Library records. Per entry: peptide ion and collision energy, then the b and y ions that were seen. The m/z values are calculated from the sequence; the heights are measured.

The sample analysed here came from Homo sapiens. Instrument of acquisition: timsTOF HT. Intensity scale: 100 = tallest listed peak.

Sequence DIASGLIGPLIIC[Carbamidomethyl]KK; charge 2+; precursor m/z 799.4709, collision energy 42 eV
229.12, 74.1% <b2+>
300.16, 38.1% <b3+>
387.19, 32.0% <b4+>
435.24, 64.4% <y3+>
444.21, 34.8% <b5+>
548.32, 81.0% <y4+>
557.29, 100.0% <b6+>
661.41, 21.9% <y5+>
670.38, 17.4% <b7+>
727.40, 23.1% <b8+>
774.49, 17.0% <y6+>
871.54, 77.3% <y7+>
928.56, 94.3% <y8+>
1041.65, 32.8% <y9+>
1154.73, 10.9% <y10+>
1211.75, 37.3% <y11+>
1298.79, 22.3% <y12+>

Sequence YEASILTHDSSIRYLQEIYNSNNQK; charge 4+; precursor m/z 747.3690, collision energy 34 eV
293.11, 47.8% <b2+>
295.65, 50.0% <y5++>
364.15, 41.2% <b3+>
389.21, 59.6% <y3+>
434.20, 48.5% <y7++>
451.18, 39.7% <b4+>
503.26, 32.3% <y4+>
564.27, 30.2% <b5+>
590.29, 27.9% <y5+>
704.33, 73.5% <y6+>
737.37, 100.0% <b13++>
835.42, 31.6% <y13++>
867.40, 42.7% <y7+>
875.44, 65.4% <b15++>
939.47, 52.2% <b16++>
978.99, 46.3% <y16++>
980.48, 50.7% <y8+>
1003.99, 38.2% <b17++>
1030.48, 39.0% <b9+>
1036.51, 64.7% <y17++>
1060.54, 55.1% <b18++>
1105.04, 65.4% <y18++>
1109.52, 19.8% <y9+>
1155.56, 58.1% <y19++>
1212.10, 27.2% <y20++>
1312.16, 59.6% <y22++>

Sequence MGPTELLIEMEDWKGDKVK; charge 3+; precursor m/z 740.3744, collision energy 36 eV
286.12, 54.9% <b3+>
374.28, 36.1% <y3+>
430.75, 100.0% <y7++>
488.27, 78.5% <y8++>
546.32, 61.8% <y5+>
618.31, 62.5% <y10++>
629.30, 41.7% <b6+>
674.42, 38.9% <y6+>
682.83, 93.1% <y11++>
739.37, 48.6% <y12++>
795.91, 39.6% <y13++>
852.46, 66.7% <y14++>
860.50, 50.7% <y7+>
916.98, 75.7% <y15++>
967.50, 75.7% <y16++>
975.53, 25.0% <y8+>
1016.03, 52.8% <y17++>
1044.54, 91.0% <y18++>
1104.57, 68.8% <y9+>
1115.55, 39.6% <b10+>
1235.61, 31.2% <y10+>
1364.65, 29.2% <y11+>
1590.82, 29.2% <y13+>

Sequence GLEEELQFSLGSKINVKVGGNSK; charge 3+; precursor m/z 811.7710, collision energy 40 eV
300.16, 27.5% <b3+>
405.21, 52.9% <y4+>
429.20, 40.6% <b4+>
462.23, 23.9% <y5+>
561.30, 55.1% <y6+>
644.37, 44.9% <y13++>
671.32, 34.8% <b6+>
689.39, 29.0% <y7+>
700.91, 63.0% <y14++>
744.43, 52.2% <y15++>
788.46, 22.5% <y8+>
817.96, 39.1% <y16++>
872.96, 40.6% <b16++>
881.99, 100.0% <y17++>
902.51, 23.9% <y9+>
938.54, 20.3% <y18++>
946.45, 28.3% <b8+>
1003.06, 59.4% <y19++>
1015.59, 47.1% <y10+>
1033.48, 76.1% <b9+>
1067.58, 62.3% <y20++>
1132.10, 47.1% <y21++>

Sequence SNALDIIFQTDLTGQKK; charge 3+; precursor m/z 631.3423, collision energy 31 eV
273.12, 34.4% <b3+>
386.20, 52.3% <b4+>
460.29, 70.2% <y4+>
501.23, 29.2% <b5+>
561.34, 52.3% <y5+>
583.31, 82.1% <y10++>
614.31, 33.8% <b6+>
639.86, 100.0% <y11++>
674.42, 73.5% <y6+>
696.40, 31.8% <y12++>
727.40, 61.6% <b7+>
753.91, 37.1% <y13++>
789.45, 30.5% <y7+>
810.45, 41.7% <y14++>
845.97, 30.5% <y15++>
890.49, 52.3% <y8+>
1018.55, 27.8% <y9+>
1165.62, 23.8% <y10+>
1278.71, 25.2% <y11+>

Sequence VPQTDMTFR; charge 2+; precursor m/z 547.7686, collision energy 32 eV
423.24, 45.2% <y3+>
554.28, 45.2% <y4+>
669.30, 31.3% <y5+>
770.35, 64.4% <y6+>
898.41, 100.0% <y7+>
995.46, 87.8% <y8+>

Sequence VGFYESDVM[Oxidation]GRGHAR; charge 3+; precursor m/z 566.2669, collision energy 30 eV
450.24, 47.2% <y8++>
467.23, 31.9% <b4+>
551.26, 82.8% <y10++>
615.79, 65.6% <y11++>
697.32, 100.0% <y12++>
770.85, 55.2% <y13++>
799.36, 66.9% <y14++>
800.39, 29.4% <y7+>